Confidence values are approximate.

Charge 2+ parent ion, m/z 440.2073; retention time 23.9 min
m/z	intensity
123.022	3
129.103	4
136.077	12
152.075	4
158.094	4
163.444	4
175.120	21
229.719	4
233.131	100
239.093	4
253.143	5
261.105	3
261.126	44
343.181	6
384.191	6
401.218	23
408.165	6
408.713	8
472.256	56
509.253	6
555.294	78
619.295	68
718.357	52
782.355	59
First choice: PYM(+15.99)APER
Assignment confidence: 0.99
Alternatives: none
Calculated mass: 878.3956 Da
Precursor error: +5.0 ppm
Explained intensity: 91%
Bonds covered: 5 of 6
Neutral mass: 878.400 Da
Order taken from the database: P5-E6
Interpreted peaks: 175.12 is y1+ | 401.22 is y3+ | 472.26 is y4+ | 619.30 is y5+ | 782.36 is y6+ | 261.13 is b2+ | 408.17 is b3+ | 158.09 is y1-NH3+ | 384.19 is y3-NH3+ | 555.29 is y5-CH4SO+ | 718.36 is y6-CH4SO+ | 233.13 is a2+ | 136.08 is Imm-Y

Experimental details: The sample was prepared from Homo sapiens. Protein digestion was performed with trypsin. Fragmentation used: HCD.